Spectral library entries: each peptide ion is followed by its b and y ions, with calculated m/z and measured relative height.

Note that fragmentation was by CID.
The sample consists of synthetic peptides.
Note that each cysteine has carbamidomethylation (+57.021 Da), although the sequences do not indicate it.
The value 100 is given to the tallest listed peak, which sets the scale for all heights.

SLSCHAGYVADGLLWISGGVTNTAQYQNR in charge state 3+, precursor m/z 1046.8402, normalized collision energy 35
[
354.675[1] [y5++]
357.155[1] [b7++]
390.193[1] [y6++]
417.220[17] [y3]
448.186[1] [b4]
488.221[2] [b9++]
523.740[2] [b10++]
548.263[2] [y9++]
580.284[56] [y4]
581.253[26] [b11++]
585.245[3] [b5]
609.764[5] [b12++]
626.307[6] [y11++]
656.282[5] [b6]
666.306[3] [b13++]
698.334[13] [y13++]
708.342[39] [y5]
713.304[10] [b7]
722.848[12] [b14++]
754.876[7] [y14++]
779.379[37] [y6]
815.888[19] [b15++]
847.916[24] [y15++]
872.430[28] [b16++]
876.367[15] [b8]
880.427[39] [y7]
904.458[10] [y16++]
915.946[35] [b17++]
944.457[23] [b18++]
975.435[17] [b9]
989.511[21] [y18++]
994.470[57] [y8]
1022.501[100] [b20++]
1073.025[14] [b21++]
1082.543[12] [y20++]
1095.518[89] [y9]
1130.047[24] [b22++]
1161.499[14] [b11]
1180.571[35] [b23++]
1194.586[19] [y10]
1213.609[4] [y22++]
1218.521[9] [b12]
1251.608[27] [y11]
1277.638[4] [y24++]
1280.118[77] [b25++]
1308.629[37] [y12]
1331.605[12] [b13]
1395.661[48] [y13]
1426.183[47] [y26++]
1444.689[19] [b14]
1469.699[6] [y27++]
1508.745[18] [y14]
1630.768[12] [b15]
1694.824[6] [y15]
1743.852[7] [b16]
1807.909[1] [y16]
1830.884[2] [b17]
1887.906[3] [b18]
1944.927[1] [b19]
]

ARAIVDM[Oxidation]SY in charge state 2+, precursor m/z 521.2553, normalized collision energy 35
[
182.081[46] [y1]
228.146[58] [b2]
256.171[3] [b5++]
269.113[15] [y2]
299.183[1] [b3]
387.202[7] [b7++]
430.718[100] [b8++]
485.737[9] [y8++]
511.335[4] [b5]
531.176[2] [y4]
626.362[4] [b6]
630.244[2] [y5]
743.328[4] [y6]
773.397[19] [b7]
814.365[63] [y7]
860.429[29] [b8]
]

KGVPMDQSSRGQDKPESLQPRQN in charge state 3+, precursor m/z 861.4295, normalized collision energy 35
[
257.146[1] [b5++]
285.192[2] [b3]
314.660[1] [b6++]
382.245[3] [b4]
417.220[1] [y3]
421.728[1] [y7++]
486.249[1] [y8++]
513.285[1] [b5]
514.273[1] [y4]
534.775[14] [y9++]
543.772[2] [b10++]
572.282[1] [b11++]
598.823[2] [y10++]
628.312[4] [b6]
636.312[1] [b12++]
642.332[1] [y5]
656.336[1] [y11++]
693.825[11] [b13++]
720.365[2] [y12++]
748.876[8] [y13++]
755.416[5] [y6]
756.371[3] [b7]
757.873[100] [b14++]
806.399[3] [b15++]
842.448[17] [y7]
843.403[47] [b8]
870.443[1] [y15++]
913.959[1] [y16++]
914.436[1] [b17++]
930.435[1] [b9]
970.978[2] [b18++]
971.490[2] [y8]
1035.502[3] [y18++]
1068.543[20] [y9]
1083.534[11] [b20++]
1086.536[1] [b10]
1143.557[1] [b11]
1149.548[14] [y20++]
1161.585[2] [b21++]
1196.638[6] [y10]
1199.082[1] [y21++]
1225.614[1] [b22++]
1227.593[8] [y22++]
1271.616[1] [b12]
1311.665[1] [y11]
1386.643[1] [b13]
1439.724[1] [y12]
1496.745[3] [y13]
1514.738[2] [b14]
1652.846[1] [y14]
]

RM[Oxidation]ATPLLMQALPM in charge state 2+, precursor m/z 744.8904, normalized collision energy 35
[
247.111[33] [y2]
304.144[1] [b2]
360.195[4] [y3]
375.181[1] [b3]
400.228[1] [b7++]
431.232[2] [y4]
465.749[5] [b8++]
476.229[4] [b4]
529.778[9] [b9++]
559.291[2] [y5]
565.296[97] [b10++]
573.281[1] [b5]
621.839[83] [b11++]
670.365[11] [b12++]
686.365[3] [b6]
690.331[4] [y6]
799.449[7] [b7]
803.415[1] [y7]
916.499[1] [y8]
930.490[6] [b8]
1013.552[4] [y9]
1058.549[3] [b9]
1114.600[1] [y10]
1129.586[7] [b10]
1185.637[1] [y11]
1242.670[100] [b11]
]

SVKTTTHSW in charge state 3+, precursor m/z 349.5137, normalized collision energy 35
[
158.105[1] [b3++]
187.108[16] [b2]
205.097[6] [y1]
208.629[1] [b4++]
215.098[1] [y3++]
259.153[3] [b5++]
265.622[1] [y4++]
292.129[14] [y2]
309.676[1] [b6++]
315.203[2] [b3]
316.145[5] [y5++]
366.669[2] [y6++]
378.206[5] [b7++]
416.250[3] [b4]
421.722[22] [b8++]
429.188[4] [y3]
430.717[100] [y7++]
480.251[12] [y8++]
517.298[1] [b5]
530.236[10] [y4]
618.346[1] [b6]
631.283[1] [y5]
732.331[2] [y6]
755.405[1] [b7]
]

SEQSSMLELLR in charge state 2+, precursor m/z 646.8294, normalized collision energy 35
[
217.082[11] [b2]
288.203[26] [y2]
322.211[1] [y5++]
345.140[14] [b3]
401.287[49] [y3]
431.247[1] [y7++]
432.173[12] [b4]
519.205[11] [b5]
530.330[100] [y4]
538.792[89] [y9++]
603.313[5] [y10++]
643.414[5] [y5]
650.245[1] [b6]
763.329[21] [b7]
774.454[37] [y6]
861.486[35] [y7]
892.372[19] [b8]
948.518[54] [y8]
1005.456[21] [b9]
1076.577[20] [y9]
1118.540[24] [b10]
]

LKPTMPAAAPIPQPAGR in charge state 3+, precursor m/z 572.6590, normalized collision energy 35
[
170.123[1] [b3++]
175.119[1] [y1]
200.619[1] [y4++]
232.140[1] [y2]
242.186[3] [b2]
286.167[1] [b5++]
303.178[1] [y3]
313.174[61] [y6++]
339.239[1] [b3]
369.716[1] [y7++]
370.212[1] [b7++]
400.230[23] [y4]
405.731[5] [b8++]
418.243[39] [y8++]
440.287[1] [b4]
441.249[17] [b9++]
453.761[7] [y9++]
489.776[10] [b10++]
524.799[2] [y11++]
528.289[3] [y5]
546.318[56] [b11++]
573.325[1] [y12++]
594.844[1] [b12++]
625.342[100] [y6]
638.845[1] [y13++]
668.380[1] [b6]
689.369[1] [y14++]
707.400[1] [b14++]
738.426[18] [y7]
739.417[6] [b7]
771.429[1] [b16++]
810.454[7] [b8]
835.478[37] [y8]
881.491[33] [b9]
906.516[1] [y9]
977.553[1] [y10]
978.544[1] [b10]
1048.590[1] [y11]
1091.628[21] [b11]
1145.643[1] [y12]
1188.681[1] [b12]
1316.740[1] [b13]
]

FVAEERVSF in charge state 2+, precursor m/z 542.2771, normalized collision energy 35
[
166.086[41] [y1]
247.144[31] [b2]
253.118[44] [y2]
318.181[8] [b3]
319.169[6] [y5++]
352.187[3] [y3]
416.222[7] [b7++]
419.209[13] [y7++]
447.224[4] [b4]
459.738[100] [b8++]
468.743[41] [y8++]
508.288[16] [y4]
576.266[4] [b5]
637.330[15] [y5]
732.367[10] [b6]
766.373[16] [y6]
831.436[33] [b7]
837.410[96] [y7]
918.468[34] [b8]
936.479[3] [y8]
]

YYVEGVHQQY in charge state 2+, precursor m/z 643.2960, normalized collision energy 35
[
182.081[1] [y1]
310.140[2] [y2]
327.134[69] [b2]
366.177[1] [y6++]
424.701[1] [b7++]
426.202[23] [b3]
438.198[4] [y3]
480.233[8] [y8++]
488.730[2] [b8++]
552.759[65] [b9++]
555.245[21] [b4]
561.764[7] [y9++]
575.257[69] [y4]
612.266[10] [b5]
674.326[8] [y5]
711.335[34] [b6]
731.347[57] [y6]
848.394[9] [b7]
860.390[61] [y7]
959.458[100] [y8]
976.452[7] [b8]
1104.511[10] [b9]
1122.521[4] [y9]
]

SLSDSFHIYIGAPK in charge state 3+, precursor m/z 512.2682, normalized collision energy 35
[
147.113[1] [y1]
158.105[1] [y3++]
201.123[7] [b2]
243.158[1] [y5++]
244.166[1] [y2]
288.155[1] [b3]
315.203[1] [y3]
324.689[1] [y6++]
372.224[1] [y4]
381.231[1] [y7++]
387.674[1] [b7++]
403.182[1] [b4]
444.217[1] [b8++]
449.761[1] [y8++]
485.308[2] [y5]
490.214[2] [b5]
523.295[1] [y9++]
525.748[1] [b9++]
566.811[2] [y10++]
582.290[1] [b10++]
610.801[1] [b11++]
624.325[4] [y11++]
646.320[1] [b12++]
648.372[1] [y6]
667.841[100] [y12++]
724.383[1] [y13++]
761.456[1] [y7]
774.342[1] [b7]
887.426[1] [b8]
898.515[1] [y8]
1045.583[1] [y9]
1050.489[1] [b9]
1247.642[1] [y11]
1291.632[1] [b12]
]

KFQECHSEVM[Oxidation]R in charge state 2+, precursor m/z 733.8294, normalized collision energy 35
[
276.171[6] [b2]
322.154[2] [y2]
404.229[4] [b3]
421.223[10] [y3]
523.722[2] [b8++]
532.218[2] [y8++]
533.272[10] [b4]
550.265[5] [y4]
573.256[11] [b9++]
596.248[12] [y9++]
646.774[2] [b10++]
669.782[100] [y10++]
693.302[53] [b5]
774.356[16] [y6]
830.361[15] [b6]
917.393[7] [b7]
934.387[30] [y7]
1046.436[16] [b8]
1063.430[15] [y8]
1145.504[7] [b9]
1191.488[11] [y9]
1292.540[6] [b10]
1338.557[3] [y10]
]